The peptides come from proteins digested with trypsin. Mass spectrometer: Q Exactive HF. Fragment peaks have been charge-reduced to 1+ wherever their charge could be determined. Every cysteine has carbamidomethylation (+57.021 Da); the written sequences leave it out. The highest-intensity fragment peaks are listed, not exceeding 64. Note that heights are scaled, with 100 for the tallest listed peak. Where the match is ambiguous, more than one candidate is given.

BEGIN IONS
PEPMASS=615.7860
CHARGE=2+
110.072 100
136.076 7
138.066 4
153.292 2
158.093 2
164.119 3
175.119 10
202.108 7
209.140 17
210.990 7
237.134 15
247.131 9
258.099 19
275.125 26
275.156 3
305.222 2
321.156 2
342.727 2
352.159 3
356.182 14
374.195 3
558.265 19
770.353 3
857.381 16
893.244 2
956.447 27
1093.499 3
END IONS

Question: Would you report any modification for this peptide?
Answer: Yes (deamidation on N6).

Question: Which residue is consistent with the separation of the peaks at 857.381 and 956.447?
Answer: Subtraction gives 99.066, which matches the residue mass of valine (V) (99.068).

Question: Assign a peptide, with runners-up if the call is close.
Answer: HHVSPN(+0.98)GYYR
Conf.: near certain
Could also be: none close

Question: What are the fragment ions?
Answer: y_1 175.119, y_4 558.265, y_6 770.353, y_7 857.381, y_8 956.447, y_9 1093.499, b_2 275.125, b_3 374.195, y_1-NH3 158.093, y_2-NH3 321.156, b_3-H2O 356.182, a_2 247.131, int(HV-CO) 209.140, int(HV) 237.134, imm H 110.072, imm Y 136.076